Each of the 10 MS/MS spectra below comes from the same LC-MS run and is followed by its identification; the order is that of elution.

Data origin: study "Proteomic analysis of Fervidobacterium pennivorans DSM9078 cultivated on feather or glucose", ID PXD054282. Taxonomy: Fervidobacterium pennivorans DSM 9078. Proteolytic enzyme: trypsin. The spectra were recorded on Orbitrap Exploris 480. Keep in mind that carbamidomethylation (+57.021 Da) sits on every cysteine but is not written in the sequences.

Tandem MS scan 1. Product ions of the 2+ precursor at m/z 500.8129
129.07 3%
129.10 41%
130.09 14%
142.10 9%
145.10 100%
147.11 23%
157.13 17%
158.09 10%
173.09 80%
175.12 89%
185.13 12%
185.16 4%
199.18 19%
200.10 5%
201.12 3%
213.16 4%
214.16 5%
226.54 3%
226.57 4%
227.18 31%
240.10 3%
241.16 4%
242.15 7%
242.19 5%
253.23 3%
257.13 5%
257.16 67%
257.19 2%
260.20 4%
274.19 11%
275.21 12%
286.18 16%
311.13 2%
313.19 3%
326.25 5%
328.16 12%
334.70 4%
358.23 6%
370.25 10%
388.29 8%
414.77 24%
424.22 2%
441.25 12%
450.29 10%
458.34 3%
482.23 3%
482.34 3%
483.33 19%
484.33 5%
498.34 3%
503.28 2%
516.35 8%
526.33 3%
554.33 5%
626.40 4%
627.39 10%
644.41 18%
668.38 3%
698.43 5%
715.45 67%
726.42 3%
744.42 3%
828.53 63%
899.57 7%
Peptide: TALAQQLKK
Confidence: very strong, 99%
Other candidates: -
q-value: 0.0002
Labelled peaks: 145.10 = a2, 173.09 = b2, 715.45 = y6, 828.53 = y7, 129.10 = y1-H2O, 414.77 = y7++, 147.11 = y1, 644.41 = y5, 157.13 = internal AL-CO, 286.18 = b3, 130.09 = y1-NH3, 275.21 = y2, 328.16 = internal AQQ, 441.25 = internal LAQQ, 185.13 = internal AL, 627.39 = y5-NH3, 450.29 = y8++, 370.25 = internal QLK, 388.29 = y3, 516.35 = y4, 242.15 = internal QL, 899.57 = y8, 358.23 = y6++, 257.13 = internal QQ, 214.16 = internal QL-CO, 200.10 = internal AQ, 698.43 = y6-NH3, 242.19 = internal LK, 313.19 = internal LAQ, 726.42 = b7

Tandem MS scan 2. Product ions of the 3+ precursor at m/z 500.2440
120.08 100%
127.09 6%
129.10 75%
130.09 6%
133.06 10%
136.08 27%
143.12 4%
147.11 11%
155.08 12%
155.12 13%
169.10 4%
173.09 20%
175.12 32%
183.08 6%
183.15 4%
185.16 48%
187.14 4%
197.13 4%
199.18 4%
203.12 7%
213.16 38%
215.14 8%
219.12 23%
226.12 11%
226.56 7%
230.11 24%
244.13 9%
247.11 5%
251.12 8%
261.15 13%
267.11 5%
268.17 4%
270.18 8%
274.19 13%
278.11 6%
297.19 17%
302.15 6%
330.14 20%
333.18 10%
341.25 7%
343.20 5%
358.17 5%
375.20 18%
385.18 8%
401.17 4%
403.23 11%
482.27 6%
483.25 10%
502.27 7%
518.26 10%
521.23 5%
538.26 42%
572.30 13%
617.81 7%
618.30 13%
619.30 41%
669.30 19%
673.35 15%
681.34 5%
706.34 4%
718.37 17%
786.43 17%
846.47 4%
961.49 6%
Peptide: M(ox)VQYDKVTDEVR
Confidence: very strong, 99%
Other candidates: -
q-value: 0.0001
Labelled peaks: 619.30 = y5, 175.12 = y1, 136.08 = imm. Y, 219.12 = a2, 718.37 = y6, 274.19 = y2, 618.30 = y10-NH3++, 403.23 = y3, 518.26 = y4, 251.12 = y4-NH3++, 617.81 = y10-H2O++, 961.49 = y8, 247.11 = b2, 343.20 = internal DKV, 846.47 = y7

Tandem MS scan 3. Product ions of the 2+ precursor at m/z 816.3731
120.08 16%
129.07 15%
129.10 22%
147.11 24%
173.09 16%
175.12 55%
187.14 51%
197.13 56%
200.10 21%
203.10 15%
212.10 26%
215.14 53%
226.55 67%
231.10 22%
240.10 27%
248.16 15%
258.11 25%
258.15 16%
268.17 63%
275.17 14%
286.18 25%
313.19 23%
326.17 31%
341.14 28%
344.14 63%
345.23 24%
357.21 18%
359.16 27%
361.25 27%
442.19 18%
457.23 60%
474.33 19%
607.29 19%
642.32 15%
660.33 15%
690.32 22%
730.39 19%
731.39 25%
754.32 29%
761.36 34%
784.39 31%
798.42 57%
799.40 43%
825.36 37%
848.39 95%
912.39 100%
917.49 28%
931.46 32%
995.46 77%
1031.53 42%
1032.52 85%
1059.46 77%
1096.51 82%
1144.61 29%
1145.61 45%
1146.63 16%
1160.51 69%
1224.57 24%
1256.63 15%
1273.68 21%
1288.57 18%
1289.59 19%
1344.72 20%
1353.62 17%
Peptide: ITEQTFSAM(ox)M(ox)DAVR
Confidence: very strong, 99%
Other candidates: -
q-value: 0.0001
Labelled peaks: 912.39 = y8, 848.39 = y8-CH4SO, 1096.51 = y10-CH4SO, 995.46 = y9-CH4SO, 1059.46 = y9, 1160.51 = y10, 197.13 = b2-H2O, 175.12 = y1, 215.14 = b2, 187.14 = a2, 825.36 = y7, 761.36 = y7-CH4SO, 326.17 = b3-H2O, 754.32 = y6, 341.14 = internal TEQ-H2O, 359.16 = internal TEQ, 1224.57 = y11-CH4SO, 345.23 = y3, 690.32 = y6-CH4SO, 607.29 = y5, 1288.57 = y11, 120.08 = imm. F

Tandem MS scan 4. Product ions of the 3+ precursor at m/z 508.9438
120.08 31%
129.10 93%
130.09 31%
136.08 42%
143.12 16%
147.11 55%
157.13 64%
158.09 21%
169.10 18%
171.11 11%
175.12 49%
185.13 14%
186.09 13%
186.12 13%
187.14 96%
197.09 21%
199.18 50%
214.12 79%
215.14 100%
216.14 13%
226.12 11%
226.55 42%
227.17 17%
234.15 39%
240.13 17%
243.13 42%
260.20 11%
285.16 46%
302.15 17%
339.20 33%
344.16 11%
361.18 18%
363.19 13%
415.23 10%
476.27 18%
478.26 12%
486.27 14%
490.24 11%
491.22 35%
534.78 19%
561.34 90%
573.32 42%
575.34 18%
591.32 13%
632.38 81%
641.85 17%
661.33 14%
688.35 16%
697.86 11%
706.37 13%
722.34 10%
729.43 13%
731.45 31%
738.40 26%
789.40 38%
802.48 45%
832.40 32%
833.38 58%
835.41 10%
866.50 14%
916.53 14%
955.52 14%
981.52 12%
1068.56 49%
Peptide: LETISDKYVELSK
Confidence: very strong, 99%
Other candidates: -
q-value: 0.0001
Labelled peaks: 215.14 = a2, 129.10 = y1-H2O, 147.11 = y1, 1068.56 = y9, 243.13 = b2, 136.08 = imm. Y, 234.15 = y2, 130.09 = y1-NH3, 738.40 = y6, 534.78 = y9++, 575.34 = y5, 476.27 = y4, 641.85 = y11++, 866.50 = y7, 706.37 = y12++, 591.32 = y10++, 981.52 = y8, 697.86 = y12-NH3++
Probable second peptide in the scan: VNAVAPGFIK (2+), giving 214.12 = b2, 260.20 = y2, 285.16 = b3, 561.34 = y5, 632.38 = y6, 731.45 = y7, 802.48 = y8, 916.53 = y9

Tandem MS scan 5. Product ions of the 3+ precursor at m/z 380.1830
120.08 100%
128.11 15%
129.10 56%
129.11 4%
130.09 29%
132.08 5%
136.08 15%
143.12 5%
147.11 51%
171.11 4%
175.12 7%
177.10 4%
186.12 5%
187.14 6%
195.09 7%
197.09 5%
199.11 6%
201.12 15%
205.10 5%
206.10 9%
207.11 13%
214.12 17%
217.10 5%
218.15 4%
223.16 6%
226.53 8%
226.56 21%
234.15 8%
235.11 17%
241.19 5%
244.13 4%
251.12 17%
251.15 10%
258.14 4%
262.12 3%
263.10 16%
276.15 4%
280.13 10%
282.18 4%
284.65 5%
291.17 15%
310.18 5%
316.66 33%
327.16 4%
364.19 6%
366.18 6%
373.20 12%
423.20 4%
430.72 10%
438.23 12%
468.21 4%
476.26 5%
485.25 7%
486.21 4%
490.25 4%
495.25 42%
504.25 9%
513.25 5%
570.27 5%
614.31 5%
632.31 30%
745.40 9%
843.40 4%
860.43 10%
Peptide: MFDLHGFGSK
Confidence: very strong, 99%
Other candidates: -
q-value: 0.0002
Labelled peaks: 120.08 = imm. F, 129.10 = y1-H2O, 147.11 = y1, 495.25 = y5, 316.66 = y6++, 632.31 = y6, 130.09 = y1-NH3, 235.11 = internal FD-CO, 251.12 = a2, 263.10 = internal FD, 291.17 = y3, 373.20 = y7++, 438.23 = y4, 251.15 = internal LH, 430.72 = y8++, 860.43 = y8, 745.40 = y7, 504.25 = y9++, 234.15 = y2, 195.09 = internal HG, 366.18 = internal DLH, 223.16 = internal LH-CO, 205.10 = internal GF, 614.31 = y6-H2O, 513.25 = internal FDLH, 843.40 = y8-NH3, 177.10 = internal GF-CO, 423.20 = internal DLHG, 262.12 = internal GFG

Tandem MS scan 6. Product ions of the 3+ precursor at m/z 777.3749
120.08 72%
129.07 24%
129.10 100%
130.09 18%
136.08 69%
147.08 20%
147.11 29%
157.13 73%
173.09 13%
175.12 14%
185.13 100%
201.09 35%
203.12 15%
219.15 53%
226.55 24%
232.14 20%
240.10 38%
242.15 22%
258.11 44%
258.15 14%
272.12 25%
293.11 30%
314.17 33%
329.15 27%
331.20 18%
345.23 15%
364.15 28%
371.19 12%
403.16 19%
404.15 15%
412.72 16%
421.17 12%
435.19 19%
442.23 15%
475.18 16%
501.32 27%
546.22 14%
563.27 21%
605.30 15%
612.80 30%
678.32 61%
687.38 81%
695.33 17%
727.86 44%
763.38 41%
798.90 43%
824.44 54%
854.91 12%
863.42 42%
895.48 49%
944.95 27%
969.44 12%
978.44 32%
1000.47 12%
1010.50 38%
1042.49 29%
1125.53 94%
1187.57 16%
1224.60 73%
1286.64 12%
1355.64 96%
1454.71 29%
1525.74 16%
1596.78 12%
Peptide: LAEQYEAAVMVDDAHGEGVLGR
Confidence: very strong, 99%
Other candidates: -
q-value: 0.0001
Labelled peaks: 185.13 = b2, 1355.64 = y13, 1125.53 = y11, 687.38 = y7, 1224.60 = y12, 157.13 = a2, 136.08 = imm. Y, 678.32 = y13++, 824.44 = y8, 895.48 = y9, 727.86 = y14++, 258.11 = internal EQ, 798.90 = y16++, 863.42 = y17++, 763.38 = y15++, 1010.50 = y10, 240.10 = internal EQ-H2O, 201.09 = internal AE, 314.17 = b3, 293.11 = internal YE, 612.80 = y12++, 1454.71 = y14, 364.15 = internal YEA, 329.15 = internal AEQ, 944.95 = y18++, 501.32 = y5, 272.12 = internal EAA, 242.15 = internal AAV, 563.27 = y11++, 232.14 = y2, 403.16 = internal EQY-H2O, 435.19 = internal YEAA, 412.72 = y8++, 1187.57 = b11-H2O, 1525.74 = y15, 605.30 = b5, 345.23 = y3, 442.23 = b4, 175.12 = y1, 173.09 = internal AE-CO, 371.19 = internal EAAV, 1596.78 = y16, 421.17 = internal EQY, 1000.47 = y19-NH3++

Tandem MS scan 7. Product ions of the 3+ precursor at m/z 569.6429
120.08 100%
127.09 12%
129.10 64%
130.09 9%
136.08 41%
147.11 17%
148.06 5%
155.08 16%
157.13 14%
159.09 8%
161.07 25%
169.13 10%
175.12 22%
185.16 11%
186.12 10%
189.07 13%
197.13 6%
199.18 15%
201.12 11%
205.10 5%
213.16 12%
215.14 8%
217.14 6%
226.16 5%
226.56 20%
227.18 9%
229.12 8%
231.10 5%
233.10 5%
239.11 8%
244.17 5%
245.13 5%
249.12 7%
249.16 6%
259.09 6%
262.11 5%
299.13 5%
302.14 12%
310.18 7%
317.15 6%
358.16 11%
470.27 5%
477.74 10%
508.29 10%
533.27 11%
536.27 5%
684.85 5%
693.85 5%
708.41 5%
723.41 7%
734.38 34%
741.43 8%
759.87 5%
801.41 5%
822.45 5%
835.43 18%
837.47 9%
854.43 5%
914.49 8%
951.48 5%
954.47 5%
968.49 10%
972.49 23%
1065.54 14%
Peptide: IITSQVPGGMYSNLVK
Confidence: strong, 90%
Other candidates: -
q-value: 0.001
Labelled peaks: 129.10 = y1-H2O, 136.08 = imm. Y, 147.11 = y1, 199.18 = a2, 1065.54 = y10, 533.27 = y10++, 968.49 = y9, 130.09 = y1-NH3, 227.18 = b2, 723.41 = y6

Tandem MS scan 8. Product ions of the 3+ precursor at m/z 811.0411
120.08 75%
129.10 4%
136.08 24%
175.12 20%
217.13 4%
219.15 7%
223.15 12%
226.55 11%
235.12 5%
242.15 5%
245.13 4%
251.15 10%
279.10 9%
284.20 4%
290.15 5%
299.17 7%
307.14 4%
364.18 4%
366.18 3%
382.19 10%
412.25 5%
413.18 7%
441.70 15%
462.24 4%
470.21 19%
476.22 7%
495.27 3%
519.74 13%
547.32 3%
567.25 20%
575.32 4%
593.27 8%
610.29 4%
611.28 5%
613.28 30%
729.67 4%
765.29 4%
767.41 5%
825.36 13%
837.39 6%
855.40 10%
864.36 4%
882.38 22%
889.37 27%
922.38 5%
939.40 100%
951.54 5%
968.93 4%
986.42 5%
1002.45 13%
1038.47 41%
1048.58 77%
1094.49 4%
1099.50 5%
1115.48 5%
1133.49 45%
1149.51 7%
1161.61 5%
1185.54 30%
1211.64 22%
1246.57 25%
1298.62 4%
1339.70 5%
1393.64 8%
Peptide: FPHIDSGTYDIFVGGPDHWDR
Confidence: very strong, 99%
Other candidates: -
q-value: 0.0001
Labelled peaks: 939.40 = y8, 120.08 = imm. F, 1133.49 = b10, 1038.47 = y9, 1185.54 = y10, 613.28 = y4, 1246.57 = b11, 136.08 = imm. Y, 882.38 = y7, 175.12 = y1, 567.25 = b10++, 470.21 = y8++, 441.70 = y7++, 519.74 = y9++, 825.36 = y6, 223.15 = internal HI-CO, 382.19 = b3, 855.40 = b8, 251.15 = internal HI, 279.10 = internal YD, 1393.64 = b12, 593.27 = y10++, 476.22 = y3, 413.18 = y6++, 837.39 = b8-H2O, 235.12 = internal PH, 922.38 = y8-NH3, 290.15 = y2, 1115.48 = b10-H2O, 729.67 = y19+++, 307.14 = y4++, 968.93 = y17++, 217.13 = a2, 364.18 = b3-H2O, 1298.62 = y11, 610.29 = b5, 245.13 = b2, 366.18 = internal HID, 495.27 = b4
Probable second peptide in the scan: LGIQYPALTTNYLR (2+), giving 284.20 = b3, 412.25 = b4, 1048.58 = y9, 1211.64 = y10, 1339.70 = y11

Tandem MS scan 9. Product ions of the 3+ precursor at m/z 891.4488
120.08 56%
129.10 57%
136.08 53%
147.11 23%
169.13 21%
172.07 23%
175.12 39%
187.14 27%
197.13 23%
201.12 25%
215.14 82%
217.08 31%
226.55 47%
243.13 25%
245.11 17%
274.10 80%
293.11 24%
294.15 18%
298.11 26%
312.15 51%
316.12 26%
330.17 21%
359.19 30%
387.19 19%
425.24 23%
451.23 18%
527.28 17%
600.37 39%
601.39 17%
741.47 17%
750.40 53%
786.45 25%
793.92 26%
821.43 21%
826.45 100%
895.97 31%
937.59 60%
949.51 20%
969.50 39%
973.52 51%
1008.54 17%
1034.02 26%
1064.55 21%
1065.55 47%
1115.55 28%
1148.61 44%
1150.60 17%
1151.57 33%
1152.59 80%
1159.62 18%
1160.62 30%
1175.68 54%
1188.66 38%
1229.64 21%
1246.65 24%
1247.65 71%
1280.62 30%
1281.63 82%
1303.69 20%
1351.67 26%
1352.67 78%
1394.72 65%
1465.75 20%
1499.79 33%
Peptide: EISLYEFGFSPVDSKFPQQVAQR
Confidence: very strong, 99%
Other candidates: -
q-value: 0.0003
Labelled peaks: 826.45 = y7, 215.14 = a2, 120.08 = imm. F, 136.08 = imm. Y, 750.40 = y13++, 312.15 = b3-H2O, 973.52 = y8, 175.12 = y1, 969.50 = y17++, 1188.66 = y10, 1499.79 = y13, 895.97 = y16++, 1115.55 = y19++, 793.92 = y14++, 1034.02 = y18++, 1351.67 = b12-H2O, 243.13 = b2, 425.24 = b4-H2O, 330.17 = b3, 1303.69 = y11, 527.28 = internal PVDSK
Probable second peptide in the scan: NGGSLAESGSVAWIFER (2+), giving 172.07 = b2, 316.12 = b4, 451.23 = y3, 821.43 = y6, 1064.55 = y9, 1280.62 = y11

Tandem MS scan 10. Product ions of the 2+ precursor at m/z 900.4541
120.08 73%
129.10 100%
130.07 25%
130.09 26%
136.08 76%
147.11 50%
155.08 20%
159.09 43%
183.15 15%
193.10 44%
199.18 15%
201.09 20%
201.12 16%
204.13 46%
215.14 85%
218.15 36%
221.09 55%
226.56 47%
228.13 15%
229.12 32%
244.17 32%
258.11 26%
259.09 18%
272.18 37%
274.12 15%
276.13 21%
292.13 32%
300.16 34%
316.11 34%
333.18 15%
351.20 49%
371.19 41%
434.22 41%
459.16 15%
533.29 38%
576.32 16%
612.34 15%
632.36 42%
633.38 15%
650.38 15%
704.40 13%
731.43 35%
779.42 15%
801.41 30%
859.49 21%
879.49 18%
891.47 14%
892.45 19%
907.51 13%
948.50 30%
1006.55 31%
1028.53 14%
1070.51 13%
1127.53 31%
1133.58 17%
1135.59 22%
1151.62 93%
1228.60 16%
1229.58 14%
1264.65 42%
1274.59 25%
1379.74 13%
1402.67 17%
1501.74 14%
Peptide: GYAEDLPFKEWLFGK
Confidence: very strong, 99%
Other candidates: -
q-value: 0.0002
Labelled peaks: 129.10 = y1-H2O, 1151.62 = y9, 136.08 = imm. Y, 120.08 = imm. F, 221.09 = b2, 147.11 = y1, 351.20 = y3, 204.13 = y2, 193.10 = a2, 159.09 = imm. W, 316.11 = internal AED, 292.13 = b3, 130.09 = y1-NH3, 576.32 = y9++, 274.12 = b3-H2O, 907.51 = y7, 1379.74 = y11